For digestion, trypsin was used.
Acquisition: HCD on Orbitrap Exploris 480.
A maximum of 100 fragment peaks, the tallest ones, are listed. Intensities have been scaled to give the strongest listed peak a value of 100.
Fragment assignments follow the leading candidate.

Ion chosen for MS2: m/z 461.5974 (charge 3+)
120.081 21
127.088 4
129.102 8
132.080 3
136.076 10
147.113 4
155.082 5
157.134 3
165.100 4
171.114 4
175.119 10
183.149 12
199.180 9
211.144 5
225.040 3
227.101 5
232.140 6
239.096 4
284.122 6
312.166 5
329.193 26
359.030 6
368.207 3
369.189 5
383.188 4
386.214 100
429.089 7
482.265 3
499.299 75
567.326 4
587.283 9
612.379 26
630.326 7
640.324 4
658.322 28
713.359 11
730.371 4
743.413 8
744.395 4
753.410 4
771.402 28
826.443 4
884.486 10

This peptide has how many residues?
A total of 14 residues.

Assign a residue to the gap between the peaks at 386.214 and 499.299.
The separation is 113.085, consistent with leucine or isoleucine (L/I) at residue mass 113.084.

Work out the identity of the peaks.
175.119,y1
232.140,y2
329.193,y3
165.100,y3^2
386.214,y4
499.299,y5
612.379,y6
587.283,b6
658.322,b7
771.402,b8
884.486,b9
312.166,y3-NH3
369.189,y4-NH3
630.326,a7
743.413,a8
127.088,internal GP-CO
155.082,internal GP
171.114,internal VA
227.101,internal PE
284.122,internal GPE
120.081,F immonium

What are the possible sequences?
FGPEGVALLLGPGR, probability 99%

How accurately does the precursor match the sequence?
That is an error of -1.0 ppm, since the calculated m/z is 461.5979.

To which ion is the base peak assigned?
The peak at m/z 386.214 comes from y4, that is, the last 4 residues (GPGR), charge 1+.